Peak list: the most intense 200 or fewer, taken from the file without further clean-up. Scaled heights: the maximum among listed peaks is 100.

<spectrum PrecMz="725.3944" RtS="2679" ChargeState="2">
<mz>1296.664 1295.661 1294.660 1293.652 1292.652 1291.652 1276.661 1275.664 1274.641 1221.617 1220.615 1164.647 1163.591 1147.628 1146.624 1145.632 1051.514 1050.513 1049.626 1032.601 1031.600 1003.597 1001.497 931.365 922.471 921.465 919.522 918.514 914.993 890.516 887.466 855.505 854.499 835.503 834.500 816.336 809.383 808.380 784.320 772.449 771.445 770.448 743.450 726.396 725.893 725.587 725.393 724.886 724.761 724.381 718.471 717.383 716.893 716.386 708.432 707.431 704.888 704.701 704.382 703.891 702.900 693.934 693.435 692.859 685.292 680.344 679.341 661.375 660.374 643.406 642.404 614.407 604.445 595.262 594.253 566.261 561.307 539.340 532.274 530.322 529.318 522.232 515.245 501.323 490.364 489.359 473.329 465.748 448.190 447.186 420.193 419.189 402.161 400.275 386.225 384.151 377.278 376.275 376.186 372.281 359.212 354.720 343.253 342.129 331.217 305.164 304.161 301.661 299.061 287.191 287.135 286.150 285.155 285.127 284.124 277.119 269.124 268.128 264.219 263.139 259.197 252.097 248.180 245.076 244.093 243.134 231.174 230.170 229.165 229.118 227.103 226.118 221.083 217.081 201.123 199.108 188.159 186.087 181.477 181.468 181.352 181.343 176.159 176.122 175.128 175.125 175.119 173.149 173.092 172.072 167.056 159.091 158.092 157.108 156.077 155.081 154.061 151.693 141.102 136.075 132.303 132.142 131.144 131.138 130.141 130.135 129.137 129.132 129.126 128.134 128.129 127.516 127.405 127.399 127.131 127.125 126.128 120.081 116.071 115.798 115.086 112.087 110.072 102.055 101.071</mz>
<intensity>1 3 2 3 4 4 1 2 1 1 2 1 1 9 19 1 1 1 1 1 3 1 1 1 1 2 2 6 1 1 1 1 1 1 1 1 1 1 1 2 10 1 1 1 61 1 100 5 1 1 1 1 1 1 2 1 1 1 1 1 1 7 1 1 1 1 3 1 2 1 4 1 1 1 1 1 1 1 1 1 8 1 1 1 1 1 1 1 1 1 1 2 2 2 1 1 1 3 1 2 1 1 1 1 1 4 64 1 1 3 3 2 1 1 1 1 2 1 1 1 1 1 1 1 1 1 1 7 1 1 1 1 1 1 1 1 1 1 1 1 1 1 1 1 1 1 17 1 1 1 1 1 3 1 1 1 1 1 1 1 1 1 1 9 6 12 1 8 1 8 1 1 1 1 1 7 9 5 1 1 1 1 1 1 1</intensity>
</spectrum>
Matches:
1. [+229.1629]-GLEIEFIDER, 0.99
PTMs: a TMT 6/10/11-plex tag on the N-terminus
Molecular formula: C62[13C]4H105N14[15N]O21
Share of listed intensity explained: 83%
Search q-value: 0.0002
Protein match: DNA gyrase subunit B (gyrB, A0A6P1ZNB8)
Residues: 201-210
Species: Oceanidesulfovibrio marinus
Neutral mass: 1448.774 Da
Order taken from the database: none
Fragment ions: 175.119 y1+, 304.161 y2+, 419.189 y3+, 532.274 y4+, 679.341 y5+, 808.380 y6+, 921.465 y7+, 1050.513 y8+, 1163.591 y9+, 287.191 b1+, 400.275 b2+, 529.318 b3+, 642.404 b4+, 771.445 b5+, 918.514 b6+, 1031.600 b7+, 1146.624 b8+, 1275.664 b9+, 157.108 y1-H2O+, 158.092 y1-NH3+, 286.150 y2-H2O+, 287.135 y2-NH3+, 402.161 y3-NH3+, 515.245 y4-NH3+, 259.197 a1+, 372.281 a2+, 501.323 a3+, 614.407 a4+, 743.450 a5+, 890.516 a6+, 1003.597 a7+, 716.386 prec-H2O++, 725.393 prec++, 201.123 int(ID-CO), 217.081 int(DE-CO), 229.118 int(ID), 243.134 int(LE), 245.076 int(DE), 277.119 int(EF), 376.186 int(FID), 102.055 immonium E, 112.087 immonium R-NH3, 120.081 immonium F, 230.170 cleaved tag, 126.128 reporter, 127.125 reporter, 127.131 reporter, 128.129 reporter, 128.134 reporter, 129.126 reporter, 129.132 reporter, 129.137 reporter, 130.135 reporter, 130.141 reporter, 131.138 reporter, 131.144 reporter, 132.142 reporter 13C, 176.122 y1+ 13C, 231.174 cleaved tag 13C, 305.164 y2+ 13C, 420.193 y3+ 13C, 530.322 b3+ 13C, 643.406 b4+ 13C, 680.344 y5+ 13C, 716.893 prec-H2O++ 13C, 725.893 prec++ 13C, 726.396 prec++ 13C2, 772.449 b5+ 13C, 809.383 y6+ 13C, 919.522 b6+ 13C, 922.471 y7+ 13C, 1032.601 b7+ 13C, 1051.514 y8+ 13C, 1147.628 b8+ 13C, 1276.661 b9+ 13C

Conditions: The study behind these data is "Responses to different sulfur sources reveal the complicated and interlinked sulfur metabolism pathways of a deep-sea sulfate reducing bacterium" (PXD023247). Sample: Oceanidesulfovibrio marinus. Experimental condition: run type: fraction series; strain: CS1; material: cells. Proteins were subjected to digestion with trypsin. Recorded with HCD fragmentation (instrument: Q Exactive Plus).